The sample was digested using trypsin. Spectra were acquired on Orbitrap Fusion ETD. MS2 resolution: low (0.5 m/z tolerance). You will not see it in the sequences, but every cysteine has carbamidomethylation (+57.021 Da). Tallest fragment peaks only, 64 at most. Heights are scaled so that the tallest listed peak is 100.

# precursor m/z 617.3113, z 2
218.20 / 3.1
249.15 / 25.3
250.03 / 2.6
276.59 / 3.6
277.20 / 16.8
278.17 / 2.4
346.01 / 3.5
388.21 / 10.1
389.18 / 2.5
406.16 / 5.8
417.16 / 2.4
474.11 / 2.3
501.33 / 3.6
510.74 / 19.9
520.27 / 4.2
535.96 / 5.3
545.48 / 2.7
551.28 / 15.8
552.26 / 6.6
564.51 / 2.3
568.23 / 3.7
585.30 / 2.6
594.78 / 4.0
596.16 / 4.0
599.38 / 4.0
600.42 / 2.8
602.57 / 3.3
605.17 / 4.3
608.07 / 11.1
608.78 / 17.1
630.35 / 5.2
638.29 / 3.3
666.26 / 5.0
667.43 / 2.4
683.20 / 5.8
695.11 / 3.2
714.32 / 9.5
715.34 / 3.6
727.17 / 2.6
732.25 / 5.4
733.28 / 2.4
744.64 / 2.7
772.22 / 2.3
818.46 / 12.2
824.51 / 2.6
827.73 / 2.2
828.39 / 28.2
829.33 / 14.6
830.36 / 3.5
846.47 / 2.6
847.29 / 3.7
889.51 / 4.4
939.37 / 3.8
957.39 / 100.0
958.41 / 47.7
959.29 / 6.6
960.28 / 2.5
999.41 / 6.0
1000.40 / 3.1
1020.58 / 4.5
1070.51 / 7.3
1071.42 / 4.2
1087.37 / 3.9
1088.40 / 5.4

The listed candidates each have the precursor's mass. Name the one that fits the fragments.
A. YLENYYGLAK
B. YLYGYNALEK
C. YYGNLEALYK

Answer: A
Ion matches (b and y): 15 for A, 8 for B and 3 for C.

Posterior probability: 99%
Assigned peaks:
218.20: y2
249.15: a2
277.20: b2
388.21: y4
406.16: b3
520.27: b4
551.28: y5
552.26: y5 iso1
608.07: p-H2O++
666.26: b5-NH3
667.43: b5-NH3 iso1
683.20: b5
714.32: y6
715.34: y6 iso1
828.39: y7
846.47: b6
939.37: y8-H2O
957.39: y8
958.41: y8 iso1
999.41: b8-NH3
1000.40: b8-NH3 iso1